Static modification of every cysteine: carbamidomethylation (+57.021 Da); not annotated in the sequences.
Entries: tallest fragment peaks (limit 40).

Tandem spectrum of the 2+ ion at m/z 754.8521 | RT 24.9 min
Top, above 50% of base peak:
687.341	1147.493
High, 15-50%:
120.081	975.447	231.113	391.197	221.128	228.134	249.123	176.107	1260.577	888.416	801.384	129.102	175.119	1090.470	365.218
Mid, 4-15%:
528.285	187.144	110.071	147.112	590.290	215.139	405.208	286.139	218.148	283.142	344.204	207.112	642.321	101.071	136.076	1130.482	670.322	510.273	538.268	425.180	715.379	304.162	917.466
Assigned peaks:
immonium Q: 101.071
immonium F: 120.081
y(1): 175.119
int TL-CO: 187.144
int TL: 215.139
a(2): 221.128
b(2)-H2O: 231.113
b(2): 249.123
int PGQ: 283.142
int LGD: 286.139
y(2): 304.162
y(3): 405.208
y(5): 590.290
y(6): 687.341
y(7): 801.384
y(8): 888.416
y(9): 975.447
y(10): 1090.470
y(11): 1147.493
y(12): 1260.577
Rank 1: FTLGDSSNPGQTER
Reliability: secure
Competing matches: none found
Error: -0.4 ppm; Bonds covered: 11 of 13; Precursor neutral mass: 1507.690 Da; Stretches of unproven order: F1-T2, G10-Q11

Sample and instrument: The origin of the sample is Homo sapiens. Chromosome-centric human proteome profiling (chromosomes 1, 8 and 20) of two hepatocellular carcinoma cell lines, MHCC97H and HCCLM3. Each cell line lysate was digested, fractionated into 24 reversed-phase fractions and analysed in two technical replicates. Recorded for this sample: run type: fraction series; strain: HCCLM3; material: cells; health: hepatocellular carcinoma; method: Q Exactive, data-dependent LC-MS/MS. Acquired with HCD fragmentation.